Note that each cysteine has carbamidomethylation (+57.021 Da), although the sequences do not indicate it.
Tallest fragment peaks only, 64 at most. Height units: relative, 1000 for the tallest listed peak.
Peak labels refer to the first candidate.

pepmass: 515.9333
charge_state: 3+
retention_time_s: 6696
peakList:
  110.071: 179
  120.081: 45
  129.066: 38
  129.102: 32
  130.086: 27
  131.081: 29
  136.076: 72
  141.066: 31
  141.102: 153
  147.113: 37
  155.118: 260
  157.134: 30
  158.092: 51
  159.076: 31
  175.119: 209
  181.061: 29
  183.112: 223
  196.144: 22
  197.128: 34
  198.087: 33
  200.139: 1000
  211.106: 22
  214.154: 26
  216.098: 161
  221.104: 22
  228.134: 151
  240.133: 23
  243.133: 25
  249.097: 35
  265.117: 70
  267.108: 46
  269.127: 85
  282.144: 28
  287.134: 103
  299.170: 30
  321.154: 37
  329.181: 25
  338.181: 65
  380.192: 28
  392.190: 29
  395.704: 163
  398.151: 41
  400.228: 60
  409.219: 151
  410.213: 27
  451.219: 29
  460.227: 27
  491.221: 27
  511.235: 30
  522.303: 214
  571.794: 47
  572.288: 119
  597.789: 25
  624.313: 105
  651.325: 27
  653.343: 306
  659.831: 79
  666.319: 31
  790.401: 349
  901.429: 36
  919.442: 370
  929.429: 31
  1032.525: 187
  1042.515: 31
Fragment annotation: 175.12 (y1+); 338.18 (y2+); 409.22 (y3+); 522.30 (y4+); 653.34 (y5+); 790.40 (y6+); 395.70 (y6++); 919.44 (y7+); 460.23 (y7++); 1032.53 (y8+); 624.31 (y10++); 659.83 (y11++); 228.13 (b2+); 299.17 (b3+); 158.09 (y1-NH3+); 321.15 (y2-NH3+); 392.19 (y3-NH3+); 901.43 (y7-H2O+); 451.22 (y7-H2O++); 571.79 (y9-H2O++); 572.29 (y9-NH3++); 211.11 (b2-NH3+); 282.14 (b3-NH3+); 200.14 (a2+); 131.08 (int. AS-CO); 141.07 (int. AS-H2O); 159.08 (int. AS); 198.09 (int. SQ-H2O); 216.10 (int. SQ); 243.13 (int. IE); 249.10 (int. EH-H2O); 267.11 (int. EH); 287.13 (int. ASQ); 329.18 (int. SQI); 380.19 (int. IEH); 398.15 (int. EHM); 511.24 (int. IEHM); 110.07 (immonium H); 136.08 (immonium Y)
ID: NIASQIEHMIAYR - very strong, 99%
Modifications: none
Elemental formula: C67H108N20O20S
Calculated monoisotopic mass: 1544.7769 Da
Precursor mass error: +0.7 ppm
Cleavages seen: 10 of 12
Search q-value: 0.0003
Measured neutral mass: 1544.778 Da

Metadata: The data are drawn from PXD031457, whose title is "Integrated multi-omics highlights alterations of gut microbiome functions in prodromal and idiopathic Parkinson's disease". Experimental condition: organism: human gut metagenome; material: feces. Proteins were digested with trypsin. Data acquired on Q Exactive HF.